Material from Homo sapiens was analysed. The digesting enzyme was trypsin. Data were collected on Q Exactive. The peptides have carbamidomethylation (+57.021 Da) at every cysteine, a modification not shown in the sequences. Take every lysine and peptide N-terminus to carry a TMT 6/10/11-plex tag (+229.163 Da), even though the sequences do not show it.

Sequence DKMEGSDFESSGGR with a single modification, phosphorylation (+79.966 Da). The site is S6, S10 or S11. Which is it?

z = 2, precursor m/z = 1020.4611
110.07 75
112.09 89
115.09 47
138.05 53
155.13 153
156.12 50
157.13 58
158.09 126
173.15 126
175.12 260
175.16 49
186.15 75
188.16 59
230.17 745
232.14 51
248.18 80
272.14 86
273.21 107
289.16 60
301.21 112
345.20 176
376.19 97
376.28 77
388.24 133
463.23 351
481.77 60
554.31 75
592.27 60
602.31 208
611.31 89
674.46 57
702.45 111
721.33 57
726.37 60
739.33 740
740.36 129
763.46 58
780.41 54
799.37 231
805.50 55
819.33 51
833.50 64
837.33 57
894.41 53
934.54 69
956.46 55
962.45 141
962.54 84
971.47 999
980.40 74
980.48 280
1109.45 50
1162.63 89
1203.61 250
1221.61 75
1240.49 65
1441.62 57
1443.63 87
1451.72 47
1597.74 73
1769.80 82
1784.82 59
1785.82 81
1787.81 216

It is S6, and not S10, that fits y5 at 463.23, y6 at 592.27 and y7 at 739.33. Agreement with y4 at 376.19, y5 at 463.23 and y7 at 739.33 is found for S6 but not for S11. S6 is the modified position, so the peptide reads DKMEGS(+79.97)DFESSGGR.

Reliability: very high, 99%
Assigned peaks:
| m/z | ion |
|---|---|
| 112.09 | immonium R-NH3 |
| 158.09 | y1-NH3 |
| 175.12 | y1 |
| 230.17 | whole tag |
| 232.14 | y2 |
| 272.14 | y3-NH3 |
| 289.16 | y3 |
| 345.20 | b1 |
| 376.19 | y4 |
| 463.23 | y5 |
| 592.27 | y6 |
| 602.31 | b7-H3PO4^2 |
| 674.46 | a2 |
| 702.45 | b2 |
| 721.33 | y7-H2O |
| 739.33 | y7 |
| 740.36 | b9-H3PO4^2 |
| 799.37 | y13-H3PO4^2 |
| 805.50 | a3 |
| 833.50 | b3 |
| 837.33 | y8-NH3 |
| 934.54 | a4 |
| 962.54 | b4 |
| 971.47 | p-H3PO4^2 |
| 980.40 | y10-H3PO4 |
| 1109.45 | y11-H3PO4 |
| 1203.61 | b7-H3PO4 |
| 1240.49 | y12-H3PO4 |
| 1597.74 | y13-H3PO4 |